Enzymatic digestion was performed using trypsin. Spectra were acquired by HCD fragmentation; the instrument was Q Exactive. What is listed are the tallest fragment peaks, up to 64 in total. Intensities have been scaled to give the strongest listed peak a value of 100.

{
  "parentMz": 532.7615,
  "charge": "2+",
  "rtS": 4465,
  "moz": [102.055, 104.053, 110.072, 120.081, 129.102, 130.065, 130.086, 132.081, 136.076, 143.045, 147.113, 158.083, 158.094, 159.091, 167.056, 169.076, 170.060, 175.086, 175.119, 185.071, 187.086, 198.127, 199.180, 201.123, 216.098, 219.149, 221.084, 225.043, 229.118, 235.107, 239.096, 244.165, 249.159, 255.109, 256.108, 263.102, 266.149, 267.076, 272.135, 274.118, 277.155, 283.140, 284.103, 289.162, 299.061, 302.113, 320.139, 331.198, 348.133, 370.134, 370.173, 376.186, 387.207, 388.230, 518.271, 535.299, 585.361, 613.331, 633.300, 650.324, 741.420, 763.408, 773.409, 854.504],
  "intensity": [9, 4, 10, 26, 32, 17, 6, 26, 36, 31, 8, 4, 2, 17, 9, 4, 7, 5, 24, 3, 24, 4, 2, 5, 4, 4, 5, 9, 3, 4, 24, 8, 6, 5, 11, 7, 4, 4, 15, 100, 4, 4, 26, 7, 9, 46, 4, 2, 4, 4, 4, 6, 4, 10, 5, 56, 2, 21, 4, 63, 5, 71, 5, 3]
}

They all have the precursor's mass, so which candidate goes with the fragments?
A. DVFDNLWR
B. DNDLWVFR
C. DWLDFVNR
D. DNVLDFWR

Choose C, DWLDFVNR.

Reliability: very strong
Assigned peaks:
  120.081 imm(F)
  158.094 y1-NH3
  159.091 imm(W)
  175.119 y1
  201.123 int(LD-CO)
  229.118 int(LD)
  235.107 int(DF-CO)
  263.102 int(DF)
  272.135 y2-NH3
  274.118 a2
  284.103 b2-H2O
  289.162 y2
  302.113 b2
  376.186 int(LDF)
  387.207 a3
  388.230 y3
  518.271 y4-NH3
  535.299 y4
  633.300 y5-NH3
  650.324 y5
  763.408 y6